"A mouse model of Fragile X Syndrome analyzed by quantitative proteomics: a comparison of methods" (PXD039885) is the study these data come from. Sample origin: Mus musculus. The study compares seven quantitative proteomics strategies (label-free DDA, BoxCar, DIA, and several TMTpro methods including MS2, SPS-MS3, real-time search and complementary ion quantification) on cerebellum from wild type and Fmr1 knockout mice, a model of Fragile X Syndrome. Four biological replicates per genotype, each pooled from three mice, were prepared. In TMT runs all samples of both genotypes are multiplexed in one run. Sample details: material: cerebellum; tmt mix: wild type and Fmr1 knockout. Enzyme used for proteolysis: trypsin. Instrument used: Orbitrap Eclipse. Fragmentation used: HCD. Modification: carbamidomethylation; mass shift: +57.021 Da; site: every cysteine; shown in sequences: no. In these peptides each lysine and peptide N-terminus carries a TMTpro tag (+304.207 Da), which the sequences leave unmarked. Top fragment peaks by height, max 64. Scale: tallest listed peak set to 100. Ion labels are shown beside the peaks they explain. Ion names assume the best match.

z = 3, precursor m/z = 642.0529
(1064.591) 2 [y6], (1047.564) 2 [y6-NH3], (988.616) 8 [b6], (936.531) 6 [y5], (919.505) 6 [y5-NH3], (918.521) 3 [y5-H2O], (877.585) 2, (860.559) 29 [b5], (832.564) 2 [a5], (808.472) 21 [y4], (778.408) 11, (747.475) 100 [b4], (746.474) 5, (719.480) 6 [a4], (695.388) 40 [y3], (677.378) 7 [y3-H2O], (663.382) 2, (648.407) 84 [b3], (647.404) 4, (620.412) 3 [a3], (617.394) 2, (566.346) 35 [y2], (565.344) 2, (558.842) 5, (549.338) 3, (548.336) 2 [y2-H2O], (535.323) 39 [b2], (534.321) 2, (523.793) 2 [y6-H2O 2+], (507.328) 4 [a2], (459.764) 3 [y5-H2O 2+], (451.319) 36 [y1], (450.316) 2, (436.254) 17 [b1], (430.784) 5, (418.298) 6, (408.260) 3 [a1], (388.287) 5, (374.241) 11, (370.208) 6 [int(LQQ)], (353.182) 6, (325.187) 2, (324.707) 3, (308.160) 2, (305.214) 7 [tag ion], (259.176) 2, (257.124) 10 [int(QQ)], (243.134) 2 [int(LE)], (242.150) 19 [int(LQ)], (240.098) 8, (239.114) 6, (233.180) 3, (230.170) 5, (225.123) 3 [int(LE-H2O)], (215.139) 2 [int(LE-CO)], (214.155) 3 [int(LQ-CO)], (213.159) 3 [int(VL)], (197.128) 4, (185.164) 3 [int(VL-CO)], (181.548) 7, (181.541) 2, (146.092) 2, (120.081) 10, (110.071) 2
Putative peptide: MVLVLQQLEDK, 0.99
PTMs: only the fixed ones; Formula: C74[13C]14H152N16[15N]4O24S; Theoretical neutral mass: 1923.1360 Da; Protein match: Glutathione S-transferase theta-2 (Gstt2, Q61133); Protein's organism: Mus musculus; Precursor neutral mass: 1923.137 Da